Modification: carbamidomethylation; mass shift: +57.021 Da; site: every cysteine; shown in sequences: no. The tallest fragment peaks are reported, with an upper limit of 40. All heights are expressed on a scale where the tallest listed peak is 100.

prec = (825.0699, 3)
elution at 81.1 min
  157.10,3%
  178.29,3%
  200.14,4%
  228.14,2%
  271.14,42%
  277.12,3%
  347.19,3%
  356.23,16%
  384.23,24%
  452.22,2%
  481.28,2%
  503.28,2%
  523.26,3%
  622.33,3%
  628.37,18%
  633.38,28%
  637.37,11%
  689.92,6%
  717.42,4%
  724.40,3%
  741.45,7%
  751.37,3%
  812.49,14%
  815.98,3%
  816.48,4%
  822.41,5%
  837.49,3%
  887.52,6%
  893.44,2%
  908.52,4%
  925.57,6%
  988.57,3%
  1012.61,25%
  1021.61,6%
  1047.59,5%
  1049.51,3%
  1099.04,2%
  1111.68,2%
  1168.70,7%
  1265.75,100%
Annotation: 822.41 y8+ | 277.12 b2+ | 523.26 y5+ | 751.37 y7+ | 1049.51 y20++ | 622.33 y6+ | 893.44 y9+ | 1099.04 y21++ | 452.22 y4+
Best hit: FEVGEGIEKVETDFAAEVAAM(ox)SK
Certainty: probable
Alternative assignments: none in contention
Molecular formula: C108H169N25O39S
Calculated monoisotopic mass: 2472.1730 Da
Mass error: +6.0 ppm
Bonds covered: 8 of 22
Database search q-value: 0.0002
Source protein: Elongation factor Ts (tsf, P0A6P3)
Protein's organism: Escherichia coli
Measured neutral mass: 2472.188 Da

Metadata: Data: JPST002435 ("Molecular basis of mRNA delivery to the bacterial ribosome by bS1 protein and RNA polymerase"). Sample: Escherichia coli. The sample: fraction: peptide SEC fraction 8. Protease: trypsin. Which instrument and fragmentation? Orbitrap Fusion Lumos and HCD.